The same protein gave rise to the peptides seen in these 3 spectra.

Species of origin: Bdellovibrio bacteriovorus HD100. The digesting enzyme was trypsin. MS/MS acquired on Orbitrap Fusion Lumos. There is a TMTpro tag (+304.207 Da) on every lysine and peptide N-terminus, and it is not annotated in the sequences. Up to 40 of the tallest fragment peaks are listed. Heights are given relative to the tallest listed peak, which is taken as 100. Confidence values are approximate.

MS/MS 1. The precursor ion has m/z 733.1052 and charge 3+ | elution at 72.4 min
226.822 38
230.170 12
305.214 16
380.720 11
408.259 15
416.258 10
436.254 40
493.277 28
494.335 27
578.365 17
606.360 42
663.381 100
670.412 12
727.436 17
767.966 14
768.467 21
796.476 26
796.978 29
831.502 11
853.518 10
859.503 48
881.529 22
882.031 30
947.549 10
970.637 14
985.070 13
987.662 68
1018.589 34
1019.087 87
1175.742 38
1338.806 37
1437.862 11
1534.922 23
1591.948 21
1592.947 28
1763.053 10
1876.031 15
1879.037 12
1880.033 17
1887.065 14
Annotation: 305.21 (intact tag), 408.26 (a1), 436.25 (b1), 493.28 (b2), 494.34 (y6^2+), 578.37 (a3), 606.36 (b3), 663.38 (b4), 727.44 (prec-NH3^3+), 767.97 (y11^2+), 768.47 (y11^2+ isotope), 796.48 (y12^2+), 796.98 (y12^2+ isotope), 831.50 (a6), 859.50 (b6), 881.53 (y14^2+), 882.03 (y14^2+ isotope), 970.64 (y6-NH3), 987.66 (y6), 1175.74 (y8), 1338.81 (y9), 1437.86 (y10), 1534.92 (y11), 1591.95 (y12), 1592.95 (y12 isotope)
Suggested sequence: MGLGPVYSTPVALKR
Estimated confidence: very high, 99%

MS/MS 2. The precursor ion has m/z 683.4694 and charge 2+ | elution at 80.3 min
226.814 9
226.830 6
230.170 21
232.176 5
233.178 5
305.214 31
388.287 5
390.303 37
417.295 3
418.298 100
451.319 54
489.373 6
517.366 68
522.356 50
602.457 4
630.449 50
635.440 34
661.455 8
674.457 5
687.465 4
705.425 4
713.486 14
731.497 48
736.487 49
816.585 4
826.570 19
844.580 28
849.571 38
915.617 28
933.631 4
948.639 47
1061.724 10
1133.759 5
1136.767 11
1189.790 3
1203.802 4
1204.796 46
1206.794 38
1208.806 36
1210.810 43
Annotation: 305.21 (intact tag), 390.30 (a1), 418.30 (b1), 451.32 (y1), 489.37 (a2), 517.37 (b2), 522.36 (y2), 602.46 (a3), 630.45 (b3), 635.44 (y3), 674.46 (prec-H2O^2+), 713.49 (b4-H2O), 731.50 (b4), 736.49 (y4), 816.59 (a5), 826.57 (b5-H2O), 844.58 (b5), 849.57 (y5), 915.62 (b6), 948.64 (y6)
Suggested sequence: IVLTLAK
Estimated confidence: very high, 99%

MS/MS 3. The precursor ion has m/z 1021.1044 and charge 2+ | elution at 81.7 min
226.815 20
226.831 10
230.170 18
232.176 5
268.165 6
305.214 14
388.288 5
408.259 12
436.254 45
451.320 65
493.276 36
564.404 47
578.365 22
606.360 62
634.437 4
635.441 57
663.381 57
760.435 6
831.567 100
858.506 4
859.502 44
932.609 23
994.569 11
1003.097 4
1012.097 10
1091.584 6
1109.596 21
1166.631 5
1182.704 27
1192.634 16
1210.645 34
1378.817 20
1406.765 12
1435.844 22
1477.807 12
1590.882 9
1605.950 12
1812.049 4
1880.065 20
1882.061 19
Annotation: 268.17 (int(LGP)), 305.21 (intact tag), 408.26 (a1), 436.25 (b1), 451.32 (y1), 493.28 (b2), 564.40 (y2), 578.37 (a3), 606.36 (b3), 635.44 (y3), 663.38 (b4), 760.44 (b5), 831.57 (y5), 859.50 (b6), 932.61 (y6), 1012.10 (prec-H2O^2+), 1091.58 (b8-H2O), 1109.60 (b8), 1182.70 (y8), 1192.63 (b9-H2O), 1210.65 (b9), 1378.82 (y10), 1406.77 (b11), 1435.84 (y11), 1477.81 (b12), 1590.88 (b13), 1605.95 (y13)
Suggested sequence: MGLGPVYSTPVALK
Estimated confidence: very high, 99%

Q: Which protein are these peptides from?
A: Acetyl-CoA acyltransferase (Bd1835, Q6MM13).

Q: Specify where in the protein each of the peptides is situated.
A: MGLGPVYSTPVALK (325-338), MGLGPVYSTPVALKR (325-339), IVLTLAK (411-417).

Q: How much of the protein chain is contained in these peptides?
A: They cover 5% of the protein, 22 of its 447 residues.